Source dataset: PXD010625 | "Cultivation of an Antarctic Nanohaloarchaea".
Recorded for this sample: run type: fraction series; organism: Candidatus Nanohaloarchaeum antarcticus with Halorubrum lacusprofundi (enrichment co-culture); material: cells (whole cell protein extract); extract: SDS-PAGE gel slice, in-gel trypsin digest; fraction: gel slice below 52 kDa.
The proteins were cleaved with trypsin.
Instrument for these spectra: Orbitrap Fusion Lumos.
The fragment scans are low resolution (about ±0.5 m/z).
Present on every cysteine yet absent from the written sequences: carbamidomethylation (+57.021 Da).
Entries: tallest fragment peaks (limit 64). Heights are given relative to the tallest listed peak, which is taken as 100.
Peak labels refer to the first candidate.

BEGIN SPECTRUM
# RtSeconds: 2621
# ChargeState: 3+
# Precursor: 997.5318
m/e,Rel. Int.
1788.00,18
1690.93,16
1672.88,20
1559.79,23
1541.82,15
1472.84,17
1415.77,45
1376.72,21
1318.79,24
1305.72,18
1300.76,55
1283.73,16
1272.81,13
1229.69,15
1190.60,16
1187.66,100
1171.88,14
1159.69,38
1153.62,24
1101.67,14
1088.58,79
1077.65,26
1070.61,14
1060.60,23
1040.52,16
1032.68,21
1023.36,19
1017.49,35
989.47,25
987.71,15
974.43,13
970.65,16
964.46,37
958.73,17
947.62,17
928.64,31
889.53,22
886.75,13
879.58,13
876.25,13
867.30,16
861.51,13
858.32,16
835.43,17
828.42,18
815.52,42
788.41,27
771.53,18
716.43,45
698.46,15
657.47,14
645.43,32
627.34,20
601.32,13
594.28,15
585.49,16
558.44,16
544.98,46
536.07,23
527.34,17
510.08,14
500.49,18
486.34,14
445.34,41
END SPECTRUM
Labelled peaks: 445.34 y_4, 558.44 y_5 +L, 645.43 y_6 +S, 716.43 y_7 +A, 815.52 y_8 +V, 928.64 y_9 +I, 1318.79 y_12 +DQF, 1690.93 y_16, 987.71 y_19²⁺ +AVL, 486.34 b_4, 788.41 b_7 +TSN, 889.53 b_8 +T, 1017.49 b_9 +Q, 544.98 b_10²⁺ +A, 1187.66 b_11 +V, 594.28 b_11²⁺, 1300.76 b_12 +L, 1415.77 b_13 +D, 1472.84 b_14 +G, 1559.79 b_15 +S, 1672.88 b_16 +L, 1788.00 b_17 +D, 958.73 b_18²⁺ +Q, 627.34 y_6-H2O, 698.46 y_7-H2O, 1070.61 b_10-H2O, 1283.73 b_12-NH3, 1541.82 b_15-H2O, 861.51 a_8, 1060.60 a_10, 1088.58 b_10 or b_20²⁺
Putative peptide: TRVETSNTQAVLDGSLDQFIVASLKQGL
Conf.: 99%
Modified residues: none
Formula: C129H216N36O45
Monoisotopic mass: 2989.5720 Da
Matched intensity: 60%
Backbone bonds with an ion: 19 of 27
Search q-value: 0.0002
Order not fixed by the main ion series: T1-E4, T5-N7, K25-L28